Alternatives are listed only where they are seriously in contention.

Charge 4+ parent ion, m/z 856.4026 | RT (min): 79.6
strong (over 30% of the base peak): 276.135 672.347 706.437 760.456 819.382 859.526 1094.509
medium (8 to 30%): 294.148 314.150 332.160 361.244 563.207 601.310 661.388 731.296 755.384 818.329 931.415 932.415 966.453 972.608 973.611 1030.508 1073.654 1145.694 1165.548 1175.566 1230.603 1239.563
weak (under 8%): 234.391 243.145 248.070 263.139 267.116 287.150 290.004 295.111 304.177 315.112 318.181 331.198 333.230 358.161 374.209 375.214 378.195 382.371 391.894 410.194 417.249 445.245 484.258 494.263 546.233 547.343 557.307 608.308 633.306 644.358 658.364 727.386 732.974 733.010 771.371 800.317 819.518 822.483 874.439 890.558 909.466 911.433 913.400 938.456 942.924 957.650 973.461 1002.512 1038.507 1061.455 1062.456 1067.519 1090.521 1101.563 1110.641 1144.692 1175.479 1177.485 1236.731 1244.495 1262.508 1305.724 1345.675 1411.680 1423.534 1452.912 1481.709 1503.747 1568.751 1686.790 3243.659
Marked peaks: 294.148 y2 +M[Oxidation]K, 494.263 y4 +SI, 608.308 y5 +N, 771.371 y6 +Y, 973.461 y8 +TT, 1239.563 y10 +HE, 942.924 y17 2+, 304.177 b2 +FR, 375.214 b3 +A, 601.310 b5 +PE, 672.347 b6 +A, 819.382 b7 +M[Oxidation], 410.194 b7 2+, 966.453 b8 +F, 1094.509 b9 +Q, 909.466 y8-CH4SO, 1038.507 y9-CH4SO, 1175.566 y10-CH4SO, 1345.675 y12-CH4SO, 1503.747 y14-CH4SO, 287.150 b2-NH3, 755.384 b7-CH4SO, 1030.508 b9-CH4SO, 938.456 a8, 314.150 PSF-H2O internal, 318.181 FLG internal, 332.160 PSF internal, 445.245 PSFL internal, 633.306 PSFLGM internal
Potential peptides: {"FRAPEAM[Oxidation]FQPSFLGMESAGIHETTYNSIM[Oxidation]K": 0.90}
Theoretical neutral mass: 3421.5781 Da; Error: +0.9 ppm; Neutral mass: 3421.581 Da; Stretches of unproven order: F1-R2, P4-E5, P10-L13, G14-I20, H21-E22, S27-I28, M29-K30

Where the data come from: Protease: trypsin. Run on Q Exactive.